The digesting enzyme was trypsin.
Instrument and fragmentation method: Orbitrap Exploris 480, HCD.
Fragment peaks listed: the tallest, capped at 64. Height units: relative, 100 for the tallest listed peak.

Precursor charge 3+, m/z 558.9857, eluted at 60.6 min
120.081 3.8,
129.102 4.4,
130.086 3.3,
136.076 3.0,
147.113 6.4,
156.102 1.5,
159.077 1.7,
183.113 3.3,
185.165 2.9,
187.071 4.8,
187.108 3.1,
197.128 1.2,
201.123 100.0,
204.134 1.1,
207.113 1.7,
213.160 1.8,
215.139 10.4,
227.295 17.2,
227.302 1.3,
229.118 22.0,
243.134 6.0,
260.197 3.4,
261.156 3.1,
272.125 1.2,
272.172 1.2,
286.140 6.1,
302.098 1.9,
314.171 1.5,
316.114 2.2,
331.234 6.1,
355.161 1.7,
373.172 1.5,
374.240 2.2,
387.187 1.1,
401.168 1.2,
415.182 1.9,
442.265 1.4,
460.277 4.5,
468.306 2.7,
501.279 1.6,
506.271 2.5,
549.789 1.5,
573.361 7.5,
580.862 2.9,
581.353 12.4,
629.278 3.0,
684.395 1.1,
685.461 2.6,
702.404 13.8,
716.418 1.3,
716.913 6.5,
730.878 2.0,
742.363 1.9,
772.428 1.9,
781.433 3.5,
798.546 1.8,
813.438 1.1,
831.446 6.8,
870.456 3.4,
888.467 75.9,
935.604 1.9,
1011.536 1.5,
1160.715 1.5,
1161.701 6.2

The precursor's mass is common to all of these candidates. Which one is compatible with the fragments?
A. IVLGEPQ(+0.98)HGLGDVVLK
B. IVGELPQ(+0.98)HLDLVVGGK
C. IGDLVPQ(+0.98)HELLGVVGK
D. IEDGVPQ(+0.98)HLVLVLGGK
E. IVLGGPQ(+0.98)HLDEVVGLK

The answer is D.

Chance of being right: 95%
Interpreted peaks:
y1-H2O	129.10
y1-NH3	130.09
y1	147.11
y2-NH3	187.11
y2	204.13
a2	215.14
b2	243.13
y3	261.16
y4	374.24
a4	387.19
b4	415.18
y9^2+	468.31
y11^2+	581.35
y7	685.46
y14^2+	716.91
y15-H2O^2+	772.43
y15^2+	781.43
y8	798.55
y9	935.60
y11	1161.70